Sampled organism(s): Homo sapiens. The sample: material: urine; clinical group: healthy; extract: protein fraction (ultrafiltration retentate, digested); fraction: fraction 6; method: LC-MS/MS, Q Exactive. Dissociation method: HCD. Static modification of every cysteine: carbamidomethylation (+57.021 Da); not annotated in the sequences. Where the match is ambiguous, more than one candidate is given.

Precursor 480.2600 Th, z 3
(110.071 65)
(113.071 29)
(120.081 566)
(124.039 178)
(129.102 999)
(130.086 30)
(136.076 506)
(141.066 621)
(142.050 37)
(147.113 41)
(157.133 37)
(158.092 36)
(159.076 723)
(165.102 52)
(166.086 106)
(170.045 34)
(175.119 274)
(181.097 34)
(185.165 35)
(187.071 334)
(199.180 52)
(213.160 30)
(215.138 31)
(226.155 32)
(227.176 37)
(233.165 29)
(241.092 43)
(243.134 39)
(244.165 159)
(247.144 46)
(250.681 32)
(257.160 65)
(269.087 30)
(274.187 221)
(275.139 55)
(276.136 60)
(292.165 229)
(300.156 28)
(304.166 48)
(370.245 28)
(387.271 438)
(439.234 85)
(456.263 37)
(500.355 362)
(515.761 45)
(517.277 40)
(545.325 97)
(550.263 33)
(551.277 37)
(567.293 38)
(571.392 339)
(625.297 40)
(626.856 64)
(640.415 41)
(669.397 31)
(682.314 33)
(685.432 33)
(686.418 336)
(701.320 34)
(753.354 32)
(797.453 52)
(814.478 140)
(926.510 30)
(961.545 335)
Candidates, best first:
* GEYKFQN[Deamidated]ALLVR | 0.99
Formula: C66H103N17O19
Precursor error: -2.4 ppm
Bond coverage: 10 of 11
Protein match: Albumin (ALB, P02768)
Protein positions: 423-434
Observed mass: 1437.758 Da
Fragment ions: a2+ (159.076); imm. F (120.081); imm. Y (136.076); y3+ (387.271); y4+ (500.355); y5+ (571.392); y6+ (686.418); y8+ (961.545); b2+ (187.071); y1+ (175.119); int(YK) (292.165); y2+ (274.187); y7+ (814.478); y9++ (545.325); int(YKF) (439.234); y2-NH3+ (257.160); y10++ (626.856); int(FQ) (276.136); y7-NH3+ (797.453); int(LL-CO) (199.180); b5+ (625.297); int(YKFQ) (567.293); int(LL) (227.176); y1-NH3+ (158.092); int(LV-CO) (185.165); b6+ (753.354); y4++ (250.681); y6-NH3+ (669.397); int(LV) (213.160); y3-NH3+ (370.245); int(N[Deamidated]AL) (300.156)